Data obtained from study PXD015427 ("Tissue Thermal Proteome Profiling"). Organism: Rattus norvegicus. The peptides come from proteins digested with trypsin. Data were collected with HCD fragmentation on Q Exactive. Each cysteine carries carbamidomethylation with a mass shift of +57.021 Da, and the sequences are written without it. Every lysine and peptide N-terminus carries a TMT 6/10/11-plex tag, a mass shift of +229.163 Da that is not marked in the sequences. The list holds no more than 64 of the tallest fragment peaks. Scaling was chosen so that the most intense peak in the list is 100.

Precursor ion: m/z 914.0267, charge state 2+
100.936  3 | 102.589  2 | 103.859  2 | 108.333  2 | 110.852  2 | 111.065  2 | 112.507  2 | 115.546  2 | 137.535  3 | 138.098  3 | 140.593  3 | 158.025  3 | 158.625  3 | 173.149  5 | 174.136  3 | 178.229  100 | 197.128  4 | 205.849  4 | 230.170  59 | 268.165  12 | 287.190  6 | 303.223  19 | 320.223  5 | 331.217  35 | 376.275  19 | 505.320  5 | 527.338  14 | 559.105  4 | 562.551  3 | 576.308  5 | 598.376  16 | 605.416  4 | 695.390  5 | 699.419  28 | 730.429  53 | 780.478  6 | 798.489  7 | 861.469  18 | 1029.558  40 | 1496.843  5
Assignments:
| m/z | ion |
|---|---|
| 376.275 | y1 +K |
| 505.320 | y2 +E |
| 730.429 | y4 +PQ |
| 861.469 | y5 +M |
| 1029.558 | y7 +PA |
| 1496.843 | y12 |
| 331.217 | b1 +T |
| 527.338 | b3 +PV |
| 598.376 | b4 +A |
| 699.419 | b5 +T |
| 798.489 | b6 +V |
| 780.478 | b6-18 |
| 303.223 | a1 |
| 197.128 | internal PV |
| 268.165 | internal PVA |
| 230.170 | cleaved tag |
Putative IDs:
1) TPVATVPAMPQEK (99%)
PTMs: only the fixed ones; Monoisotopic mass: 1826.0378 Da; Precursor mass error: +0.6 ppm; Share of listed intensity explained: 66%; Cleavages seen: 9 of 12; Order taken from the database: P2-V3, P7-A8, P10-Q11